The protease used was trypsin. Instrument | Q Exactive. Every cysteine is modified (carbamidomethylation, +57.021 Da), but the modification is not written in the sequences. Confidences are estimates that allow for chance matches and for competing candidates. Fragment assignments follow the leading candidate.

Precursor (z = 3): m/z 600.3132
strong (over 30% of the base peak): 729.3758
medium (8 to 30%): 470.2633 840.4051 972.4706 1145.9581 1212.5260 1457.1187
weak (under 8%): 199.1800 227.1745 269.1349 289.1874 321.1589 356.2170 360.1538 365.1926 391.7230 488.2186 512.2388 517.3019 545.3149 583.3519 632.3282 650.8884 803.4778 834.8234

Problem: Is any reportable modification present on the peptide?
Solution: No, none.

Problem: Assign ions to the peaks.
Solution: y7 at 729.3758; y8-17 at 840.4051; y9 at 972.4706; internal-LEIN at 470.2633; y7^2 at 365.1926; b5 at 583.3519; b3 at 356.2170; y5 at 517.3019; internal-PFD at 360.1538; internal-PDVEA at 512.2388; y6 at 632.3282; internal-PFDQ at 488.2186; b2 at 227.1745; a2 at 199.1800; y3 at 289.1874

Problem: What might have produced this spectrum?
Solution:
  LLEINPFDQPDVEAAK [99%]

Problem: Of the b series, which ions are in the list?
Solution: b2, b3 and b5.

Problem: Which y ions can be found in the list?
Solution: y3, y5, y6, y7 and y9.